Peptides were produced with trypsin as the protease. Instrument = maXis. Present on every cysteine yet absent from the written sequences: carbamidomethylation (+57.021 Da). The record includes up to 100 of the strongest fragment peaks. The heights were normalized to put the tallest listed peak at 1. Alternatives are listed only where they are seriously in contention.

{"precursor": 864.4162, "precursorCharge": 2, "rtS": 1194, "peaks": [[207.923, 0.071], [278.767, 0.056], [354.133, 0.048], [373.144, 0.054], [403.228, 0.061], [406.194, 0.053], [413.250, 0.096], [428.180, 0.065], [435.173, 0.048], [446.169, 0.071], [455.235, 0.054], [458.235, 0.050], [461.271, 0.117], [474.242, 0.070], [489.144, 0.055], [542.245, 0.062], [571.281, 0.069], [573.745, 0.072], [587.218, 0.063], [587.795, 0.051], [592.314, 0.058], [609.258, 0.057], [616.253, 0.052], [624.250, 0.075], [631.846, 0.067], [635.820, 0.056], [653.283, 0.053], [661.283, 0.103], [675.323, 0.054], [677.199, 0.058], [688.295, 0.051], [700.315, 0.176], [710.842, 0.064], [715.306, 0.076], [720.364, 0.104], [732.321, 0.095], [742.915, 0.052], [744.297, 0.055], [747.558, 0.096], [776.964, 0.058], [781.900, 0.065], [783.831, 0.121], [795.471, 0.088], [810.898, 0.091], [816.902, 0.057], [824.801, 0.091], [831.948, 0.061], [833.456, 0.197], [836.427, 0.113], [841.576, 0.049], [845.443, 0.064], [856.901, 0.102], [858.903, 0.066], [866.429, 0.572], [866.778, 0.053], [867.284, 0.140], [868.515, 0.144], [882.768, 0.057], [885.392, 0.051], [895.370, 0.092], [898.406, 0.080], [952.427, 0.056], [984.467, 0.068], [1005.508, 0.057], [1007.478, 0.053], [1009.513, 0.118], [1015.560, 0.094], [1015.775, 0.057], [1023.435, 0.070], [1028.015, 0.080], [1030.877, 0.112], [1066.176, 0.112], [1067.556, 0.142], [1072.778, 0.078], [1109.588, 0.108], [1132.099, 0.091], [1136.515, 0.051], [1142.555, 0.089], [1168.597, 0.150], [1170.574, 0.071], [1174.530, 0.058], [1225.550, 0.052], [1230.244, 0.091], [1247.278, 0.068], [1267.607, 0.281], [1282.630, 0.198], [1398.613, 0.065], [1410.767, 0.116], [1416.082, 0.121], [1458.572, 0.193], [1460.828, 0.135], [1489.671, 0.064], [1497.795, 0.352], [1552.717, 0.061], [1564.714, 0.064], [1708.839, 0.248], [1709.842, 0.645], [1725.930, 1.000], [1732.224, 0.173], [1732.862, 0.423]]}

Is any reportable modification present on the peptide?
Nope.

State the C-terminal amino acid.
Lysine (K)

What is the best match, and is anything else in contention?
DDSKNTAYLQMNSLK
Estimated probability: 99%

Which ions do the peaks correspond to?
b4-H2O+ at 428.18; y4+ at 461.27; y5+ at 592.31; b6+ at 661.28; y6+ at 720.36; b7+ at 732.32; y7+ at 833.46; b8+ at 895.37; y9+ at 1067.56; b10+ at 1136.52; y10+ at 1168.60; y11+ at 1282.63; y12+ at 1410.77; y13+ at 1497.80; b14-NH3+ at 1564.71

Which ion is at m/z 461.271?
mz=461.271; ion=y4+; description=the last 4 residues (NSLK), charge 1+

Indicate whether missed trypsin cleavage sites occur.
Number missed: 1, directly after K4.

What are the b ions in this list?
b6, b7, b8 and b10.

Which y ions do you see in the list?
y4, y5, y6, y7, y9, y10, y11, y12 and y13.